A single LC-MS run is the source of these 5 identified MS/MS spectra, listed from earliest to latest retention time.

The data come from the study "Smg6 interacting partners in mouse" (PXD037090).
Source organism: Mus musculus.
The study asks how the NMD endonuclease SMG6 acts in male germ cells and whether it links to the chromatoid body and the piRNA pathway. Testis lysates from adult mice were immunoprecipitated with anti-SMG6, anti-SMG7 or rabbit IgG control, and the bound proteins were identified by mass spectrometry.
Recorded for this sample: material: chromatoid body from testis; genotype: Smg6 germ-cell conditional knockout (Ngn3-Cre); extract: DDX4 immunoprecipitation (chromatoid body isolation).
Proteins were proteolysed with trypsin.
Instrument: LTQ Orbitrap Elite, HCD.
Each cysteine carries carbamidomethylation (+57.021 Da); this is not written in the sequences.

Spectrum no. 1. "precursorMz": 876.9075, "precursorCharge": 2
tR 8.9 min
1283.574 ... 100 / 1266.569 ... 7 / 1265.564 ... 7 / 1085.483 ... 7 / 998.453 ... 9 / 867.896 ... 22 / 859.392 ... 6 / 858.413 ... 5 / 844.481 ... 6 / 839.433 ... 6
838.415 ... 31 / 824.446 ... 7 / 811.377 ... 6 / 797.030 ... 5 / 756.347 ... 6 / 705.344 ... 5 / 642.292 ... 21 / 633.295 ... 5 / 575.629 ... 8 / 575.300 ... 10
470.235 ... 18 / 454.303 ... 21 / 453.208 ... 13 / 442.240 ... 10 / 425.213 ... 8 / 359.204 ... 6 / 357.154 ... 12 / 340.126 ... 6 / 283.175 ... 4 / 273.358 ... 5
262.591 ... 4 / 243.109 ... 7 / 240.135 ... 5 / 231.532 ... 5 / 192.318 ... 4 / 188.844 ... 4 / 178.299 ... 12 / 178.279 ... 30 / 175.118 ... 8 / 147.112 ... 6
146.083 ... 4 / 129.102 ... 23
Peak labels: 175.12 is y1, 243.11 is b3, 340.13 is b4-17, 357.15 is b4, 359.20 is y3, 442.24 is a5, 453.21 is b5-17, 470.24 is b5, 633.30 is y12-18^2+, 642.29 is y12^2+, 811.38 is y15-17^2+, 838.42 is y8, 867.90 is precursor-18^2+, 998.45 is y9, 1085.48 is y10, 1265.56 is y12-18, 1266.57 is y12-17, 1283.57 is y12
Call: GGQNLPTSCPASHSSPR (prob. 0.99)
Precursor mass error: -0.3 ppm; Bonds covered: 8 of 16; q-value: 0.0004

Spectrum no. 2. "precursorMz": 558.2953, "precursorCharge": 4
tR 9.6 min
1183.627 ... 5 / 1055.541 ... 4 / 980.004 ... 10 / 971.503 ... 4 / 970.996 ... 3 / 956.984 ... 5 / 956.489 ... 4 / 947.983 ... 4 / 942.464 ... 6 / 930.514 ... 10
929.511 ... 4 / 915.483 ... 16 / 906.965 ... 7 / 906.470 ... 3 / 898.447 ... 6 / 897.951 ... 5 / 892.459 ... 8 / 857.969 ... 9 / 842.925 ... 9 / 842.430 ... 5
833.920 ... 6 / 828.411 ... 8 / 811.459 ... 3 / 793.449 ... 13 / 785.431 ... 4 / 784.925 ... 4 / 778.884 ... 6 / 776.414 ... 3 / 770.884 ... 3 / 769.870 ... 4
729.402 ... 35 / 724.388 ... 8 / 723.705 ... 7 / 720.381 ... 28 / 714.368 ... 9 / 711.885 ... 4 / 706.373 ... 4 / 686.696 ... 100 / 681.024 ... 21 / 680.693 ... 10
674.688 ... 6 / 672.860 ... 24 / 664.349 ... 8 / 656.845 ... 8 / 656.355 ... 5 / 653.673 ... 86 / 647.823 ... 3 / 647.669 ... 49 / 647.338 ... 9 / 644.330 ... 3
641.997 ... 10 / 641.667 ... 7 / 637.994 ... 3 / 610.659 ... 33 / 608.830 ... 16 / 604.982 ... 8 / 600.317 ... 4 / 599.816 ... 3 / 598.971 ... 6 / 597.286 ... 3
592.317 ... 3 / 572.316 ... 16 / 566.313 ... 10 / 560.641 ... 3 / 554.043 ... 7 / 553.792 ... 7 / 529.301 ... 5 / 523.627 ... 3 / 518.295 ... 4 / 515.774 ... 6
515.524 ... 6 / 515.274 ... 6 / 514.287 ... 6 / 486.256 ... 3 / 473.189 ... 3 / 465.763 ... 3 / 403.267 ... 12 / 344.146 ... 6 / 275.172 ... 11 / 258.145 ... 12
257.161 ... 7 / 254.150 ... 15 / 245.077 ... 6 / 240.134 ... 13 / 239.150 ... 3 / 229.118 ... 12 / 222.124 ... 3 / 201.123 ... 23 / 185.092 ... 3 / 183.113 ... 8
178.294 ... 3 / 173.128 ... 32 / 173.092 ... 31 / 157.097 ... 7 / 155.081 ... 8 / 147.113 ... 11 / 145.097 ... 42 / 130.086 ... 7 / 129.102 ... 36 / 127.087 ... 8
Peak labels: 240.13 is b2-18, 258.15 is b2, 486.26 is b4, 515.77 is y8^2+, 553.79 is precursor-18^4+, 554.04 is precursor-17^4+, 566.31 is y9^2+, 597.29 is b5-18, 610.66 is b16^3+, 706.37 is y12-18^2+, 828.41 is b15-18^2+, 906.47 is b16-18^2+, 906.97 is b16-17^2+, 915.48 is b16^2+, 956.49 is y7-17, 971.50 is b9
Call: KELDESVLGQTGPYRRPER (prob. 0.90)
Precursor mass error: +0.9 ppm; Bonds covered: 6 of 18; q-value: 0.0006

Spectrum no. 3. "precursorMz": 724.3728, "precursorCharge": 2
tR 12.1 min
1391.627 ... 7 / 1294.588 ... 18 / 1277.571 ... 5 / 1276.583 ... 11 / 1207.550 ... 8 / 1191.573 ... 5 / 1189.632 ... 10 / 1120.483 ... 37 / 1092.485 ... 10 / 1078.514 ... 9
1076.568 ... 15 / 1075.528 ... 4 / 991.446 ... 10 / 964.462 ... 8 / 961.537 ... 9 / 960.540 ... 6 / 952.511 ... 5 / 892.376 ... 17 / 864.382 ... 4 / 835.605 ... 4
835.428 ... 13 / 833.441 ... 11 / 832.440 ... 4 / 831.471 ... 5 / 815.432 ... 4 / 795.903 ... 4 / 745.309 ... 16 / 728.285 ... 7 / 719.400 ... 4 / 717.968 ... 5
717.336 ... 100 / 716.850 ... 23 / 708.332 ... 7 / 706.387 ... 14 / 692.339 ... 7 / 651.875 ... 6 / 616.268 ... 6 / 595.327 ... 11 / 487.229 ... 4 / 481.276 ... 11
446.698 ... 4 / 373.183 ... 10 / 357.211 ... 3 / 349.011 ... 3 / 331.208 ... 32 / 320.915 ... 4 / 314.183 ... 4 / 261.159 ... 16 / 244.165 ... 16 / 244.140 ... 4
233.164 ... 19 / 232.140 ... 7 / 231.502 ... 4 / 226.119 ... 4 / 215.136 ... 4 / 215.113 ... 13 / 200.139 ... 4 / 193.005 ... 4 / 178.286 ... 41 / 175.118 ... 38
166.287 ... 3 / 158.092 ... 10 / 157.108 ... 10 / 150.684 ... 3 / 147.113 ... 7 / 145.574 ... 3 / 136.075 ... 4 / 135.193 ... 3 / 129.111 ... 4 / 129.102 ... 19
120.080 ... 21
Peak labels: 129.10 is y1-18, 147.11 is y1, 244.17 is y2, 481.28 is y9^2+, 616.27 is b5, 961.54 is y9, 1076.57 is y10, 1191.57 is y11
Call: KQDDEGSTSKKPK (prob. 0.90)
Precursor mass error: -0.3 ppm; Bonds covered: 6 of 12; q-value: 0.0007

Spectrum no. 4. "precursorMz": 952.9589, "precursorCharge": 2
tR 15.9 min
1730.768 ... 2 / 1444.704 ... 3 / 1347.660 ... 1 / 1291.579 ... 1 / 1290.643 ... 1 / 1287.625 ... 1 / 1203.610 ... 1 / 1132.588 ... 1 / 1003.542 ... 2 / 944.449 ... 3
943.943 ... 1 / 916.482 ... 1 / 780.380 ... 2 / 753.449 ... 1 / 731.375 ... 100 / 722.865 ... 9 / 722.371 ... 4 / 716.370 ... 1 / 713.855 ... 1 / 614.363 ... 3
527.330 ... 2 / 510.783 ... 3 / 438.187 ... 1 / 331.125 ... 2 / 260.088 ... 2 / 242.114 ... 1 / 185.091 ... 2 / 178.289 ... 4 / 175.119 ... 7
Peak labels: 175.12 is y1, 185.09 is b2, 242.11 is internal PGS, 260.09 is internal SGD, 331.13 is internal ASGD, 510.78 is y9^2+, 527.33 is y5, 614.36 is y6, 722.37 is y14-18^2+, 722.87 is y14-17^2+, 731.38 is y14^2+, 780.38 is y15-17^2+, 944.45 is precursor-17^2+, 1203.61 is y11-17, 1290.64 is y12-17, 1347.66 is y13-17, 1444.70 is y14-17
Call: (+42.01)-AASGDPGSAESYRSPLAAR (prob. 0.90)
Precursor mass error: +0.4 ppm; Bonds covered: 6 of 18; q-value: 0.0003

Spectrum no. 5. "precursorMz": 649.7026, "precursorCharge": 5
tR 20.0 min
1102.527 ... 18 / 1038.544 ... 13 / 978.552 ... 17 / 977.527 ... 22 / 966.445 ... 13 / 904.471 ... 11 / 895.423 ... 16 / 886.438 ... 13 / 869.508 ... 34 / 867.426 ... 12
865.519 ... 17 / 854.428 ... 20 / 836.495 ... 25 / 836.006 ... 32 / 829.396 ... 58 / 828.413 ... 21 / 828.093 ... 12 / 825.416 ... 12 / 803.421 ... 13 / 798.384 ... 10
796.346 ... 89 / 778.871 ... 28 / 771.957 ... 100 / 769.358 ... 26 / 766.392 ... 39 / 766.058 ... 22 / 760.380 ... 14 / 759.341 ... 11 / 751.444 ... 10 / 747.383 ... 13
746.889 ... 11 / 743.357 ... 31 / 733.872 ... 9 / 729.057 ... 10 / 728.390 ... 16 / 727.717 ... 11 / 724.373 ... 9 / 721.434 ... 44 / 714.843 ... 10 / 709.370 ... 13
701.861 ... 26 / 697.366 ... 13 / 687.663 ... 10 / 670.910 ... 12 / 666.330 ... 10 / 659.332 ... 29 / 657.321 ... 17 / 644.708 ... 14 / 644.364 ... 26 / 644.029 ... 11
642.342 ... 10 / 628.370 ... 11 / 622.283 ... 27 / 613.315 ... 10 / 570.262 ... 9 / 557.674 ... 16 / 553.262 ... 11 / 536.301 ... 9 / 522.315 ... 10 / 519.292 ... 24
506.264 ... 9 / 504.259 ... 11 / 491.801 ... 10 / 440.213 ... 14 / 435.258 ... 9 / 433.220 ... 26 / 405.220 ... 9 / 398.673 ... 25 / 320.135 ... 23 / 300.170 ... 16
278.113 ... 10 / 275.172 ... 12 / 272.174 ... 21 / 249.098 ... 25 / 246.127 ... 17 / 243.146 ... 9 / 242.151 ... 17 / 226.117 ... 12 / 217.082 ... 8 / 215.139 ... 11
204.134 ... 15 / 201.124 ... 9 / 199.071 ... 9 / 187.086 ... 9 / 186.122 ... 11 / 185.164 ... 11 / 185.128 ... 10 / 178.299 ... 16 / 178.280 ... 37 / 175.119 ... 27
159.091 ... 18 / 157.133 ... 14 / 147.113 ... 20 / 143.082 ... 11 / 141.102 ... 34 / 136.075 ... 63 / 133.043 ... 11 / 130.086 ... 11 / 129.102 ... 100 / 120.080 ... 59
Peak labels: 120.08 is Imm-F, 133.04 is Imm-C(cam), 136.08 is Imm-Y, 175.12 is y1, 226.12 is b2-17, 243.15 is b2, 553.26 is y14^3+, 622.28 is b5, 657.32 is y10^2+, 659.33 is y5, 714.84 is y11^2+, 743.36 is y12^2+, 759.34 is y19^3+, 769.36 is b6, 778.87 is y13^2+, 829.40 is y14^2+, 1038.54 is y8
Call: NKDTYFLSSEECITAGDFQNKHPNICR (prob. 0.90)
Precursor mass error: +1.6 ppm; Bonds covered: 12 of 26; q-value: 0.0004